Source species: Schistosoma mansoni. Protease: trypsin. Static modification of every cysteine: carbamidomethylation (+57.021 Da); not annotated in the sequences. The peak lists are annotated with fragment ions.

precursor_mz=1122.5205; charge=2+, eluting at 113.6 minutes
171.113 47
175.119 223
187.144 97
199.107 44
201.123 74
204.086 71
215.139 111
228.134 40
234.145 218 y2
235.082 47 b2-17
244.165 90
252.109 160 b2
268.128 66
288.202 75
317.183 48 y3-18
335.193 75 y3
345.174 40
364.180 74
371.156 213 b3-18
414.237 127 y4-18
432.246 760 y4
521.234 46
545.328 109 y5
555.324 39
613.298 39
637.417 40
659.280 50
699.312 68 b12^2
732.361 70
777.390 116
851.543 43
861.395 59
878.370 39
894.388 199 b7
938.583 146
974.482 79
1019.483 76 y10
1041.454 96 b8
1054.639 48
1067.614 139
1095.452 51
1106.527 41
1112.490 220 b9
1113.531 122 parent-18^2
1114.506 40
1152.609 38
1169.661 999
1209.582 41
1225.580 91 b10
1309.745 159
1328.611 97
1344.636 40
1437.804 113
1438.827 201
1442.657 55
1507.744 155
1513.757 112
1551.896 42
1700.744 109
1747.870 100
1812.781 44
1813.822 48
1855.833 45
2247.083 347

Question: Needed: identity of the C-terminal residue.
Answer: Lysine, written K.

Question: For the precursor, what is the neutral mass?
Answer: 2243.026 Da, the result of (m/z minus 1.00728) times 2.

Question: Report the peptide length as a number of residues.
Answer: The peptide has 20 residues.

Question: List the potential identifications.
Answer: HNHYDNIFALGDCAALPTSK
Estimated probability: 90%

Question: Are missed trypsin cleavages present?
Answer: Zero.

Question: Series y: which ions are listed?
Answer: y2, y3, y4, y5 and y10.

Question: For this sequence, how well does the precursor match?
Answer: The calculated value is m/z 1122.5288, and the resulting error is -7.4 ppm.